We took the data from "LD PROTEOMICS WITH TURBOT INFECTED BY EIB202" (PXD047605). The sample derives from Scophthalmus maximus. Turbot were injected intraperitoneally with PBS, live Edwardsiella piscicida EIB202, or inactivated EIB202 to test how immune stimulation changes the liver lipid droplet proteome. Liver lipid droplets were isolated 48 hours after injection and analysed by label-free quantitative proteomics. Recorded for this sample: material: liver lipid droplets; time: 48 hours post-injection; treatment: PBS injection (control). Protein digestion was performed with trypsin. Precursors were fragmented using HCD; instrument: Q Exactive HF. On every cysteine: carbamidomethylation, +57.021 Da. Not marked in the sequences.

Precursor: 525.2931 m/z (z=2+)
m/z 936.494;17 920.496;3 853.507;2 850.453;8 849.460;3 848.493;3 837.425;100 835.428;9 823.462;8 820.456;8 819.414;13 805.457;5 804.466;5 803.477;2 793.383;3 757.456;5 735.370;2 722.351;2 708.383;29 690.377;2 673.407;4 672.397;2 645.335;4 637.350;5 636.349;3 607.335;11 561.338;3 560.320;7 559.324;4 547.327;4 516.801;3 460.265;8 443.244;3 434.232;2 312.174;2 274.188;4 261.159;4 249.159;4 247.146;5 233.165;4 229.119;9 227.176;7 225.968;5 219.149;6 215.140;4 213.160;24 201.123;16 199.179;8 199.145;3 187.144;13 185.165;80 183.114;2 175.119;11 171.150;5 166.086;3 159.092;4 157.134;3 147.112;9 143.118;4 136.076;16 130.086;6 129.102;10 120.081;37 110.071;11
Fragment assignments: {"y1 +R": 175.119, "y2 +V": 274.188, "y3 +W": 460.265, "y4 +F": 607.335, "y5 +T": 708.383, "y6 +E": 837.425, "y7 +V": 936.494, "b2 +LV": 213.160, "y5-H2O": 690.377, "y6-H2O": 819.414, "a2": 185.165, "int. VE-CO": 201.123, "int. VE": 229.119, "immonium F": 120.081, "immonium W": 159.092}
Assignment: LVETFWVR - confident, 99%
Mods: none
Chemical formula: C51H76N12O12
Calculated monoisotopic mass: 1048.5706 Da
Explained intensity: 60%
Bond coverage: 7 of 7
Precursor neutral mass: 1048.572 Da
Residues whose order the peaks leave open: none